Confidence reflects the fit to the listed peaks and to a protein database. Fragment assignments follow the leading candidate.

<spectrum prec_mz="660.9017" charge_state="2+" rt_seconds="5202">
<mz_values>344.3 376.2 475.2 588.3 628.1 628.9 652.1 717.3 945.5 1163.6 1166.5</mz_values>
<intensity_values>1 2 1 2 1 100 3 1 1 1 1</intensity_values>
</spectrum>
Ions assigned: y1 at 376.2, y2 at 475.2, y3 at 588.3, b6 at 945.5
Leading candidate: (+229.16)-NLM(+15.99)EIVK(+229.16), probability 0.90
PTMs: a TMT 6/10/11-plex tag on the N-terminus, oxidation on M3 and a TMT 6/10/11-plex tag on K7
Elemental formula: C53[13C]8H107N11[15N]2O16S
Calculated monoisotopic mass: 1319.7889 Da
Intensity explained: 6%
Cleavages seen: 3 of 6
Measured neutral mass: 1319.789 Da
Order not shown by the fragments: N1-E4

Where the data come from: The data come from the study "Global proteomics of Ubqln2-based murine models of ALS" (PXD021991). The study's record names Homo sapiens and Mus musculus. Sample conditions: material: hippocampus; tmt channels: Ubqln2 knockout and wild type littermates mixed; method: TMT10-plex SPS-MS3, Orbitrap Fusion; fraction: 4. Digestion: trypsin. Ions fragmented via CID. Fragment m/z values are accurate only to about 0.5.